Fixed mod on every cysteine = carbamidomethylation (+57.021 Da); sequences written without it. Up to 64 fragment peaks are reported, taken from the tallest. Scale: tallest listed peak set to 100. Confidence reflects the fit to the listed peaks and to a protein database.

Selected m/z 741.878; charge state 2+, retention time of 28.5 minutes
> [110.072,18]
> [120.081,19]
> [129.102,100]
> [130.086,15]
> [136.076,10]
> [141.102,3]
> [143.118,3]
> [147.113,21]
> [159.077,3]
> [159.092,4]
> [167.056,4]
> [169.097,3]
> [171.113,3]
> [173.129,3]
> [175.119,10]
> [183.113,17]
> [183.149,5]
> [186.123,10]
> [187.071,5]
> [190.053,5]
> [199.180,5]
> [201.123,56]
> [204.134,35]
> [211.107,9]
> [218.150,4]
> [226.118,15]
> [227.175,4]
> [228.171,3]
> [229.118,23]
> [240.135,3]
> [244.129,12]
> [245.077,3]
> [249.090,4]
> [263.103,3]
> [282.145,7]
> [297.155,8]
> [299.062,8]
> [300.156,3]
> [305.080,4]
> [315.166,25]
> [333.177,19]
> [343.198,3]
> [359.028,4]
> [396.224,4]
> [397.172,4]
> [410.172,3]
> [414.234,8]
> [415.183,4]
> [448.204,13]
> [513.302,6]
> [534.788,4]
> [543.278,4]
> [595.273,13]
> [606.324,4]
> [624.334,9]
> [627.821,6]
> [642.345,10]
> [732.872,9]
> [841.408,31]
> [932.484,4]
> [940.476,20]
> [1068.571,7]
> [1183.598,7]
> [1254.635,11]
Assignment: EVADKVVFFDEGK
P(correct): 99%
Molecular formula: C68H103N15O22
Calculated mass: 1481.7402 Da
Explained intensity: 77%
Cleavages seen: 10 of 12
Species: Roseburia intestinalis
Precursor neutral mass: 1481.741 Da
Order taken from the database: E1-V2, V7-F8
Ion assignments: {"y1": 147.11, "y2": 204.13, "y3": 333.18, "y4": 448.20, "y5": 595.27, "y7": 841.41, "y8": 940.48, "y9": 1068.57, "y9^2": 534.79, "y10": 1183.60, "y11": 1254.64, "y11^2": 627.82, "b2": 229.12, "b3": 300.16, "b4": 415.18, "b5": 543.28, "b6": 642.35, "y1-H2O": 129.10, "y1-NH3": 130.09, "y2-H2O": 186.12, "y3-H2O": 315.17, "b2-H2O": 211.11, "b3-H2O": 282.15, "b4-H2O": 397.17, "b6-H2O": 624.33, "a2": 201.12, "parent-H2O^2": 732.87, "VA-CO internal": 143.12, "AD-CO internal": 159.08, "VA internal": 171.11, "AD internal": 187.07, "KV internal": 228.17, "DK internal": 244.13, "DE internal": 245.08, "FD internal": 263.10, "DKV internal": 343.20, "FFD internal": 410.17, "VADK internal": 414.23, "F immonium": 120.08}

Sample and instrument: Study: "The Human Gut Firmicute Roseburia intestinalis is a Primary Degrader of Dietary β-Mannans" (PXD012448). Biological source: Roseburia intestinalis L1-82. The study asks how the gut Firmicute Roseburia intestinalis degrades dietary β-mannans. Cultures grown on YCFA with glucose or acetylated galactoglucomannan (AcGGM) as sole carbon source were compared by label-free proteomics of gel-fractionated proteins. Experimental condition: strain: L1-82; genome: PRJNA30005; medium: YCFA with 0.5% glucose; time: mid-exponential phase. Digestion: trypsin. Instrument = Q Exactive; fragmentation = HCD.